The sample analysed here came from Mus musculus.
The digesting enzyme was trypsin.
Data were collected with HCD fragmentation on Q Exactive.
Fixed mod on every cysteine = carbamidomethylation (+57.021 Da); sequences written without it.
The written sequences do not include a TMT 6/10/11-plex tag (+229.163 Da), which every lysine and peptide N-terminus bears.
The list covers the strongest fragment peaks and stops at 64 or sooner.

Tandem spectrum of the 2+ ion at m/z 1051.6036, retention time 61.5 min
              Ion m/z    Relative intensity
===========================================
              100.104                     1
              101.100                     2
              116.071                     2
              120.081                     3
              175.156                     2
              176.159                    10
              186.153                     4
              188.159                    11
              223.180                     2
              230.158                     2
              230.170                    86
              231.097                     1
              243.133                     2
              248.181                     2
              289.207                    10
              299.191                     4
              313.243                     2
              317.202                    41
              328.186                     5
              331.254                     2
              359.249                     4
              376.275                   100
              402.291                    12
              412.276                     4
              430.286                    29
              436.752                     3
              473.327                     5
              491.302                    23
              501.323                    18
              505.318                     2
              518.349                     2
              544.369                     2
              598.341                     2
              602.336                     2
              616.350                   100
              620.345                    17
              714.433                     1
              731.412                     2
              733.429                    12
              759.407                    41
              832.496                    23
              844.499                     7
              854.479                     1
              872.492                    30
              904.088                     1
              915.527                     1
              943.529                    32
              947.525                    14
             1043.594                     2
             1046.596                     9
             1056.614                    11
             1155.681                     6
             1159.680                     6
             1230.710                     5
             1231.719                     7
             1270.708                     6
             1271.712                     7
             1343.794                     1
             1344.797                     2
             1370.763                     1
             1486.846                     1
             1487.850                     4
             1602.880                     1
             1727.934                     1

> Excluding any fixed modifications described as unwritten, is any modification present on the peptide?
Yes, the following: methylation on E5.

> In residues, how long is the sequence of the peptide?
Residues: 15.

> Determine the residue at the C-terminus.
Lysine, symbol K.

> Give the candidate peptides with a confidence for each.
* SLADE[Methyl]LALVDVLEDK (very likely)

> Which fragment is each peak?
* 230.170 = cleaved tag
* 243.133 = internal LE
* 289.207 = a1
* 317.202 = b1
* 328.186 = internal E[Methyl]LA
* 359.249 = y1-NH3
* 376.275 = y1
* 402.291 = a2
* 412.276 = b2-H2O
* 430.286 = b2
* 473.327 = a3
* 491.302 = y2
* 501.323 = b3
* 598.341 = b4-H2O
* 602.336 = y3-H2O
* 616.350 = b4
* 620.345 = y3
* 731.412 = a5
* 733.429 = y4
* 759.407 = b5
* 832.496 = y5
* 844.499 = a6
* 854.479 = b6-H2O
* 872.492 = b6
* 943.529 = b7
* 947.525 = y6
* 1046.596 = y7
* 1056.614 = b8
* 1155.681 = b9
* 1159.680 = y8
* 1230.710 = y9
* 1231.719 = y9 13C
* 1270.708 = b10
* 1271.712 = b10 13C
* 1343.794 = y10
* 1344.797 = y10 13C
* 1486.846 = y11

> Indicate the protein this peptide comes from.
L-lactate dehydrogenase B chain (Ldhb, P16125), residues 44 to 58.

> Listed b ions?
b1, b2, b3, b4, b5, b6, b7, b8, b9 and b10.